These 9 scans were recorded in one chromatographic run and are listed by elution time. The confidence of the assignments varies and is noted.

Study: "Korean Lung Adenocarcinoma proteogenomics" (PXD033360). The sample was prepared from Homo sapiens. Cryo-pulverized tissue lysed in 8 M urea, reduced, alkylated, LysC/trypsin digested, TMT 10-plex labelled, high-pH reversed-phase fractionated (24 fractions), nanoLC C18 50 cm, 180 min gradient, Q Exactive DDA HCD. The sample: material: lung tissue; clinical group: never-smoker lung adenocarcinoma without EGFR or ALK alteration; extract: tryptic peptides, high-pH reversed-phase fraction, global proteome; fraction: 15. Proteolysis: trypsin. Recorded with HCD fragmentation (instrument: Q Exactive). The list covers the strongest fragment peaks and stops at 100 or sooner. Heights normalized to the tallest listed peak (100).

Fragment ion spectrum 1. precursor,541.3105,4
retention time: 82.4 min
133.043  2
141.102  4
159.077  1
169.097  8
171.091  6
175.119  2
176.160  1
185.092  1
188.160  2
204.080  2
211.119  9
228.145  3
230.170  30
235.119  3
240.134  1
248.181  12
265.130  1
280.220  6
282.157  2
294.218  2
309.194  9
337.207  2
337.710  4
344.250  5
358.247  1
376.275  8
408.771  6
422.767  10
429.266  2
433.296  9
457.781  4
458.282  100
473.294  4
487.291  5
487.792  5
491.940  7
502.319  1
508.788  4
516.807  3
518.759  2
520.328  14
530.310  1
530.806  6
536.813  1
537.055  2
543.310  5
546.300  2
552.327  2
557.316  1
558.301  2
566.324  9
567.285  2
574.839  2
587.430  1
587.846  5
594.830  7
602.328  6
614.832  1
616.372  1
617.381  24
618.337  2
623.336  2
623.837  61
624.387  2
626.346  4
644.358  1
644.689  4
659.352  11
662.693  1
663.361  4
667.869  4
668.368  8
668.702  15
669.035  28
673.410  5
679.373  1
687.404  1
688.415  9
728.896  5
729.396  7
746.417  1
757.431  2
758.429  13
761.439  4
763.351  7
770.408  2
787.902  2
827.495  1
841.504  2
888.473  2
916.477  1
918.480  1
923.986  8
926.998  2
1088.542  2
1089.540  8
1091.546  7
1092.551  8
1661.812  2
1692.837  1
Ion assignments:
- y1+, 376.275
- y2+, 433.296
- y3+, 520.328
- y4+, 617.381
- y4++, 309.194
- y5+, 688.415
- y7++, 458.282
- y10++, 594.830
- y13++, 787.902
- b1+, 587.430
- b1++, 294.218
- b2++, 358.247
- b3++, 422.767
- b4++, 487.291
- b5++, 530.806
- b6++, 566.324
- b7++, 623.837
- b8++, 659.352
- b9+++, 491.940
- y3-H2O+, 502.319
- b3-NH3+, 827.495
- b6-H2O++, 557.316
- b7-H2O++, 614.832
- b9-NH3++, 728.896
- internal AP-CO, 141.102
- internal SA, 159.077
- internal AP, 169.097
- internal PS, 185.092
- internal AR, 228.145
- intact tag, 230.170
- b4++ M+1, 487.792
- b9-NH3++ M+1, 729.396
Match: [+229.1629]-K[+229.1629]QEESADARAPSGK[+229.1629] with an M+1 precursor - high
Elemental formula: C83[13C]12H160N23[15N]3O30 | Order not fixed by the main ion series: none

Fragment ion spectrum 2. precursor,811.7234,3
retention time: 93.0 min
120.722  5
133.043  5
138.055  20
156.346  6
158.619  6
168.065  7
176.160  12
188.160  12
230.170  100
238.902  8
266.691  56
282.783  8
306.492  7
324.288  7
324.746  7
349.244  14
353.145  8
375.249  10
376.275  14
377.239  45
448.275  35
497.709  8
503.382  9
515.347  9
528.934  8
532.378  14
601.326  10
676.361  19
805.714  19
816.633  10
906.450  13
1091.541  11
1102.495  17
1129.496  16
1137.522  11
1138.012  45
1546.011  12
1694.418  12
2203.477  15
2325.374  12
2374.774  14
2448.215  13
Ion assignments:
- y1+, 376.275
- y2+, 532.378
- y2++, 266.691
- b1+, 377.239
- b2+, 448.275
- b4+, 676.361
- b6+, 906.450
- y2-NH3+, 515.347
- a1+, 349.244
- imm. C(cam), 133.043
- intact tag, 230.170
Match: [+229.1629]-FANNTEGQC[+57.0215]GTC[+57.0215]TNDRK[+229.1629] with an M+2 precursor - fairly high
Elemental formula: C92[13C]8H161N29[15N]2O35S2 | Order not fixed by the main ion series: T5-E6, G7-D15

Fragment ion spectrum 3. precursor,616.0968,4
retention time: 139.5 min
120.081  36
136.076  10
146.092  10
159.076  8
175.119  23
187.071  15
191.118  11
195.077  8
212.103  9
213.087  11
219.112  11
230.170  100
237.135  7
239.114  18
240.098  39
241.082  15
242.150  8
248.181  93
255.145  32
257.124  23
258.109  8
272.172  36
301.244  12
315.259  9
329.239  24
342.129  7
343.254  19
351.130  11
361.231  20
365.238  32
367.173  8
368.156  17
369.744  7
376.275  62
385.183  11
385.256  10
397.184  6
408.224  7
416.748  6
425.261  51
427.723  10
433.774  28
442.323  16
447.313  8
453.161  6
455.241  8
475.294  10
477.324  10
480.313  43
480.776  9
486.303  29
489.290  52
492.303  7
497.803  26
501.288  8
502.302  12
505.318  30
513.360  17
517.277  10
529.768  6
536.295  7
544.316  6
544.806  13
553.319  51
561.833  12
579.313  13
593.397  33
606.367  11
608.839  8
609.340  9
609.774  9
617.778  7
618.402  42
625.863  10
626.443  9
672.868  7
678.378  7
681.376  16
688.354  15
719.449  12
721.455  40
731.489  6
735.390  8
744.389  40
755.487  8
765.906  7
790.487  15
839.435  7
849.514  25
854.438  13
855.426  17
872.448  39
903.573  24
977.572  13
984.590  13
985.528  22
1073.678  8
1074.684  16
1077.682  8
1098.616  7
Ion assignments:
- y1+, 175.119
- y2+, 272.172
- y3+, 385.256
- y4+, 486.303
- y6+, 744.389
- y7+, 872.448
- y8+, 985.528
- y9+, 1098.616
- b1+, 343.254
- b2+, 480.313
- b3+, 593.397
- b4+, 721.455
- b4++, 361.231
- b5+, 849.514
- b5++, 425.261
- b6+, 977.572
- b6++, 489.290
- b7++, 553.319
- b9++, 681.376
- y2-NH3+, 255.145
- y7-H2O+, 854.438
- y7-NH3+, 855.426
- y7-H2O++, 427.723
- b5-NH3++, 416.748
- b6-NH3++, 480.776
- b7-H2O++, 544.316
- b7-NH3++, 544.806
- b8-NH3++, 608.839
- b9-NH3++, 672.868
- a1+, 315.259
- internal QQQ, 385.183
- intact tag, 230.170
- b8-NH3++ M+1, 609.340
Match: [+229.1629]-IHLQQQQQQLLQEETLPR with an M+2 precursor - high
Elemental formula: C104[13C]4H180N31[15N]O33 | Order not fixed by the main ion series: none

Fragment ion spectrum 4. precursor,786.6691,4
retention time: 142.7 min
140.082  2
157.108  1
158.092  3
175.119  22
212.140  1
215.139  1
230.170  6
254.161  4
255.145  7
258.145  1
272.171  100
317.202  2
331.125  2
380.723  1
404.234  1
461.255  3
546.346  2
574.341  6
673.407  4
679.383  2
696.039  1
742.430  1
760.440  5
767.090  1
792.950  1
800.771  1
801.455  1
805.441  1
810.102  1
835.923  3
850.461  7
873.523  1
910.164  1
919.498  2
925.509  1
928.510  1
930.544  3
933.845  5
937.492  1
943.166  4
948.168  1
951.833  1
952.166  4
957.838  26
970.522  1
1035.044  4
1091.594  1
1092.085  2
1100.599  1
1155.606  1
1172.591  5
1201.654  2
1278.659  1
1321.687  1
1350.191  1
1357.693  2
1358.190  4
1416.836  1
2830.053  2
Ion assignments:
- y1+, 175.119
- y2+, 272.171
- b1+, 317.202
- b2+, 404.234
- b3+, 461.255
- b4+, 574.341
- b5+, 673.407
- b6+, 760.440
- b7+, 873.523
- b8+, 930.544
- b11+, 1201.654
- b12++, 679.383
- b14++, 792.950
- b15++, 850.461
- b16++, 928.510
- b18+++, 696.039
- b21+++, 810.102
- y1-H2O+, 157.108
- y1-NH3+, 158.092
- y2-H2O+, 254.161
- y2-NH3+, 255.145
- b6-H2O+, 742.430
- b16-H2O++, 919.498
- b17-NH3++, 970.522
- b18-NH3++, 1035.044
- b19-NH3++, 1091.594
- b20-NH3++, 1155.606
- a4+, 546.346
- internal TI, 215.139
- internal SGI, 258.145
- intact tag, 230.170
Match: [+229.1629]-SSGIVSLGVGDRNIDRTELQTITN[+0.9840]DPR - low or [+229.1629]-SSGIVSLGVGDRNIDRTELQ[+0.9840]TITNDPR - very low or [+229.1629]-SSGIVSLGVGDRNIDRTELQTITNDPR with an M+1 precursor - very low

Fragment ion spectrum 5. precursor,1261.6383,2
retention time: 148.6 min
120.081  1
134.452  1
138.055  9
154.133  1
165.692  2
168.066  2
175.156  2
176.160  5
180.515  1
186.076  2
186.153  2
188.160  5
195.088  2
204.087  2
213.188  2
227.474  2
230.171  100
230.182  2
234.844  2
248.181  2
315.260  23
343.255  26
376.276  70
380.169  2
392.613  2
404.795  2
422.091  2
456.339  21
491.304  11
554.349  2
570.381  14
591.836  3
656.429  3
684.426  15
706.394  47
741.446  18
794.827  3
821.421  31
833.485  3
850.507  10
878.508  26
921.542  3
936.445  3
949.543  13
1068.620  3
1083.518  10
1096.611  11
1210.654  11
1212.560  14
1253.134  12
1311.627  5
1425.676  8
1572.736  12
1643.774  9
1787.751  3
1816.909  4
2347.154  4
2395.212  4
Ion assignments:
- y1+, 376.276
- y2+, 491.304
- y4+, 706.394
- y5+, 821.421
- y6+, 936.445
- y7+, 1083.518
- y8+, 1212.560
- y9+, 1311.627
- y10+, 1425.676
- y11+, 1572.736
- y12+, 1643.774
- b1+, 343.255
- b2+, 456.339
- b3+, 570.381
- b4+, 684.426
- b5+, 741.446
- b6+, 878.508
- b7+, 949.543
- b8+, 1096.611
- b9+, 1210.654
- a1+, 315.260
- a4+, 656.429
- a6+, 850.507
- a7+, 921.542
- a8+, 1068.620
- internal GH, 195.088
- internal NGHA, 380.169
- imm. F, 120.081
- intact tag, 230.171
Match: [+229.1629]-ILNNGHAFNVEFDDSQDK[+229.1629] with an M+1 precursor - high
Elemental formula: C105[13C]8H171N27[15N]2O36 | Order not fixed by the main ion series: S15-Q16

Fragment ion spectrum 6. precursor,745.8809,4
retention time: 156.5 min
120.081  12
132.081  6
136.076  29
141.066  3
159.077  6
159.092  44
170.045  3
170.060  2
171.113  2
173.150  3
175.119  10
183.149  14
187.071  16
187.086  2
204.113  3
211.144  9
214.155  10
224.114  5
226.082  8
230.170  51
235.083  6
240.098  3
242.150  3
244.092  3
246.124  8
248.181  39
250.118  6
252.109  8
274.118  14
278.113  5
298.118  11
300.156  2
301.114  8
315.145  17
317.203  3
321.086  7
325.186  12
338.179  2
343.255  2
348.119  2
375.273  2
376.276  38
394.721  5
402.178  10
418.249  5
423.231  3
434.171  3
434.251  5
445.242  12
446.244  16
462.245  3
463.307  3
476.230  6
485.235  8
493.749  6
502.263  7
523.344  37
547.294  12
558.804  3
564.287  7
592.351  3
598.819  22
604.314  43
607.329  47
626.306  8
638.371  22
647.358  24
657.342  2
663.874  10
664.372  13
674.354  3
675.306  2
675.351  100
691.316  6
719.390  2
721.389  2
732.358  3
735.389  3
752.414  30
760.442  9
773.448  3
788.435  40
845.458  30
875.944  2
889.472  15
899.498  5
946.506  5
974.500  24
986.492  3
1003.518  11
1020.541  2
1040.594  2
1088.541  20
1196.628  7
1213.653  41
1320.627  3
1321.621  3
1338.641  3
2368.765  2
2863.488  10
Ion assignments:
- y1+, 376.276
- y2+, 523.344
- y3+, 638.371
- y4+, 752.414
- y5+, 889.472
- y5++, 445.242
- y6+, 1003.518
- y6++, 502.263
- y7++, 558.804
- y8+, 1213.653
- y8++, 607.329
- y9++, 663.874
- b1+, 317.203
- b2+, 446.244
- b3+, 547.294
- b4+, 604.314
- b5+, 675.351
- b6+, 788.435
- b7+, 845.458
- b8+, 974.500
- b9+, 1088.541
- b11+, 1338.641
- y4-NH3+, 735.389
- y6-NH3+, 986.492
- y6-NH3++, 493.749
- y8-NH3+, 1196.628
- y8-NH3++, 598.819
- y10-NH3++, 719.390
- b5-H2O+, 657.342
- b11-H2O+, 1320.627
- b11-NH3+, 1321.621
- a2+, 418.249
- a5+, 647.358
- a6+, 760.442
- a8+, 946.506
- internal TG-H2O, 141.066
- internal TG, 159.077
- internal LG, 171.113
- internal IP-CO, 183.149
- internal GE, 187.071
- internal IP, 211.144
- internal QI-CO, 214.155
- internal NH-CO, 224.114
- internal EN-H2O, 226.082
- internal QI, 242.150
- internal EN, 244.092
- internal SW-CO, 246.124
- internal NY-CO, 250.118
- internal NH, 252.109
- internal SW, 274.118
- internal NY, 278.113
- internal LGE, 300.156
- internal GEN, 301.114
- internal WQ, 315.145
- internal PIN, 325.186
- internal SWQ, 402.178
- internal PINH, 462.245
- internal PINHND, 691.316
- imm. F, 120.081
- imm. Y, 136.076
- imm. W, 159.092
- intact tag, 230.170
- y9++ M+1, 664.372
Match: [+229.1629]-SETGALGENYSWQIPINHNDFK[+229.1629] with an M+2 precursor - fairly high
Elemental formula: C128[13C]8H202N32[15N]2O41 | Order not fixed by the main ion series: Y10-S11, W12-Q13

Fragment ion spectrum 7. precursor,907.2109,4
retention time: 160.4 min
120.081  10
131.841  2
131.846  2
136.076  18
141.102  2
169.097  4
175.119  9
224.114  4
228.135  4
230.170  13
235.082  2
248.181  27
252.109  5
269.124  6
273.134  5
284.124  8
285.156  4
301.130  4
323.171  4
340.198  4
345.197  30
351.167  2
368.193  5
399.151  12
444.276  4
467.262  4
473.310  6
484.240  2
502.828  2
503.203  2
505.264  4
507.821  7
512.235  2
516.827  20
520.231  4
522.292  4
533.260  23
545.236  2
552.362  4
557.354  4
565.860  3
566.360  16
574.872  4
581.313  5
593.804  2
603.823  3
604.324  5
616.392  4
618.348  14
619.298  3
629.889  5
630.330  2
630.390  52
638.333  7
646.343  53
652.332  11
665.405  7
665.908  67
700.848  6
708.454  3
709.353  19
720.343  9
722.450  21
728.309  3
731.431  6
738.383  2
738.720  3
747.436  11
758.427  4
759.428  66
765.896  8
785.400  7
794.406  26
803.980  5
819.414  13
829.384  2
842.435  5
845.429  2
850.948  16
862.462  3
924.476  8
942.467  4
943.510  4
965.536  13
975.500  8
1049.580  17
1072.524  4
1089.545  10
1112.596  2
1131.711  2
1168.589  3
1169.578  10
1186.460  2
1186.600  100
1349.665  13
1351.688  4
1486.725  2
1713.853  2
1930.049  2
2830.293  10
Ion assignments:
- y1+, 175.119
- y4+, 520.231
- y5+, 619.298
- y6+, 720.343
- y7+, 819.414
- y9+, 975.500
- y10+, 1089.545
- y11+, 1186.600
- y11++, 593.804
- y12+, 1349.665
- y13+, 1486.725
- y15+, 1713.853
- b1+, 345.197
- y4-NH3+, 503.203
- y11-H2O+, 1168.589
- y11-NH3+, 1169.578
- internal PNG, 269.124
- internal NLG, 285.156
- internal PNGV, 368.193
- internal PNGVV, 467.262
- imm. F, 120.081
- imm. Y, 136.076
- intact tag, 230.170
Match: [+229.1629]-N[+0.9840]GM[+15.9949]IIPSMYNNLGLFINHYPNGVVTVNC[+57.0215]AR with an M+1 precursor - very low or [+229.1629]-NGM[+15.9949]IIPSMYNNLGLFINHYPNGVVTVNC[+57.0215]AR with an M+2 precursor - very low or [+229.1629]-NGMIIPSM[+15.9949]YNNLGLFINHYPNGVVTVNC[+57.0215]AR with an M+2 precursor - very low

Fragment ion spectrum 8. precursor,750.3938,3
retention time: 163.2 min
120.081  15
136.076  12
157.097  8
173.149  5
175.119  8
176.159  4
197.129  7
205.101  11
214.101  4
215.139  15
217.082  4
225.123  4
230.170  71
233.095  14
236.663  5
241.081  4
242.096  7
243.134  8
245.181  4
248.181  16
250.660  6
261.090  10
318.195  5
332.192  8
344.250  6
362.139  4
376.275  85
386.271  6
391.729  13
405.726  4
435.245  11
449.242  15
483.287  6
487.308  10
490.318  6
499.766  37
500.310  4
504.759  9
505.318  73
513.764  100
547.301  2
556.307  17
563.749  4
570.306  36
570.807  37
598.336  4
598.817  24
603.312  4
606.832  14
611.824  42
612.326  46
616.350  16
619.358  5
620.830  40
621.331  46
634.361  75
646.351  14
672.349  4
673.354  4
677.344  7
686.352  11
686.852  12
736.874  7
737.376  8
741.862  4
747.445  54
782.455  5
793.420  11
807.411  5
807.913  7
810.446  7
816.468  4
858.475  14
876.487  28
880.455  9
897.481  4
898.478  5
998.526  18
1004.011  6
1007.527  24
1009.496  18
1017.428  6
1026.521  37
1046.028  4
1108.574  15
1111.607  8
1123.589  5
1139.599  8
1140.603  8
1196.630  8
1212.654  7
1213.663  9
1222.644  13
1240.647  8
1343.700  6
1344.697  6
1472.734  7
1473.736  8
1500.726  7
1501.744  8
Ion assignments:
- y1+, 376.275
- y2+, 505.318
- y3+, 634.361
- y4+, 747.445
- y5+, 876.487
- y6+, 1007.527
- y7+, 1108.574
- b1+, 386.271
- b2+, 500.310
- b2++, 250.660
- b3++, 332.192
- b4+, 810.446
- b4++, 405.726
- b5+, 897.481
- b5++, 449.242
- b6+, 1026.521
- b6++, 513.764
- b7+, 1139.599
- b7++, 570.306
- b8+, 1240.647
- b8++, 620.830
- b9++, 686.352
- b10+, 1500.726
- b11++, 807.411
- y2-H2O+, 487.308
- y3-H2O+, 616.350
- y5-H2O+, 858.475
- b2-NH3+, 483.287
- b3-NH3+, 646.351
- b4-NH3+, 793.420
- b5-NH3+, 880.455
- b6-NH3+, 1009.496
- b6-H2O++, 504.759
- b8-H2O+, 1222.644
- b8-H2O++, 611.824
- b9-H2O++, 677.344
- b10-H2O++, 741.862
- a4+, 782.455
- a6+, 998.526
- a7+, 1111.607
- a8+, 1212.654
- a10+, 1472.734
- internal LT-H2O, 197.129
- internal TM-CO, 205.101
- internal LT, 215.139
- internal SE, 217.082
- internal EL-H2O, 225.123
- internal TM, 233.095
- internal EL, 243.134
- internal ME, 261.090
- internal TME, 362.139
- imm. F, 120.081
- imm. Y, 136.076
- intact tag, 230.170
- b7++ M+1, 570.807
- b8-H2O++ M+1, 612.326
- b8++ M+1, 621.331
- b9++ M+1, 686.852
- b11++ M+1, 807.913
- b5+ M+1, 898.478
- b7+ M+1, 1140.603
- a8+ M+1, 1213.663
- a10+ M+1, 1473.736
Match: [+229.1629]-RNYFSELTMELEEK[+229.1629] with an M+2 precursor - fairly high
Elemental formula: C94[13C]8H161N21[15N]2O31S | Order not fixed by the main ion series: none

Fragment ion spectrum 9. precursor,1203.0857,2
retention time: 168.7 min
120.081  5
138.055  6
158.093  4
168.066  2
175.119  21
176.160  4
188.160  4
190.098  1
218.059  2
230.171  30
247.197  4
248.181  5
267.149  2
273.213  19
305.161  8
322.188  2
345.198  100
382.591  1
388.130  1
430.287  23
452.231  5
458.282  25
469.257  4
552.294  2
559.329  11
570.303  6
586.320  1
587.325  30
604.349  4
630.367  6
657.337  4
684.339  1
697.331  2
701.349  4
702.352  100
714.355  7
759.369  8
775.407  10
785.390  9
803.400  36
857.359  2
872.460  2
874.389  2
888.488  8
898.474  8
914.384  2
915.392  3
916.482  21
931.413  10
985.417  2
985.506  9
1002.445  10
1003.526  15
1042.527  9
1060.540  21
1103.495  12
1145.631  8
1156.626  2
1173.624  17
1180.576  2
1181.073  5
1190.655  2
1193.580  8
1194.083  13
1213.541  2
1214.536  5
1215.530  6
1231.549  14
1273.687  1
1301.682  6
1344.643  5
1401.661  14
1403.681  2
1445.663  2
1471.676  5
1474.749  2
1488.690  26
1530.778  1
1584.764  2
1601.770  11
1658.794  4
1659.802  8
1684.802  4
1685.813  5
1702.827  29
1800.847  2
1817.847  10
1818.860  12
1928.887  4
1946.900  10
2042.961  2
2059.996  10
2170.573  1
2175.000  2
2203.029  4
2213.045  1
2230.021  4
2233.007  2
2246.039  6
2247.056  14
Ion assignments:
- y1+, 175.119
- y2+, 322.188
- y3+, 469.257
- y4+, 570.303
- y5+, 657.337
- y6+, 714.355
- y7+, 874.389
- y8+, 931.413
- y9+, 1002.445
- y10+, 1103.495
- y11+, 1231.549
- y12+, 1344.643
- y13+, 1401.661
- y14+, 1488.690
- y15+, 1601.770
- y16+, 1702.827
- y17+, 1817.847
- y18+, 1946.900
- y19+, 2059.996
- b1+, 345.198
- b2+, 458.282
- b3+, 587.325
- b4+, 702.352
- b5+, 803.400
- b6+, 916.482
- b7+, 1003.526
- b8+, 1060.540
- b9+, 1173.624
- b10+, 1301.682
- b13+, 1530.778
- y1-NH3+, 158.093
- y2-NH3+, 305.161
- y3-NH3+, 452.231
- y4-H2O+, 552.294
- y6-NH3+, 697.331
- y7-NH3+, 857.359
- y8-NH3+, 914.384
- y9-NH3+, 985.417
- y11-H2O+, 1213.541
- y11-NH3+, 1214.536
- y14-NH3+, 1471.676
- y15-NH3+, 1584.764
- y16-H2O+, 1684.802
- y16-NH3+, 1685.813
- y18-H2O+, 1928.887
- y19-NH3+, 2042.961
- b4-H2O+, 684.339
- b5-H2O+, 785.390
- b6-H2O+, 898.474
- b7-H2O+, 985.506
- b8-H2O+, 1042.527
- b19-NH3+, 2213.045
- a2+, 430.287
- a3+, 559.329
- a5+, 775.407
- a6+, 888.488
- a9+, 1145.631
- a10+, 1273.687
- prec-H2O++, 1193.580
- prec-NH3++, 1194.083
- internal GC[+57.0215], 218.059
- imm. F, 120.081
- intact tag, 230.171
- y8-NH3+ M+1, 915.392
- y11-NH3+ M+1, 1215.530
- y17+ M+1, 1818.860
Match: [+229.1629]-DIEDTLSGIQTAGC[+57.0215]GSTFFR with an M+1 precursor - high
Elemental formula: C100[13C]4H163N26[15N]O36S | Order not fixed by the main ion series: none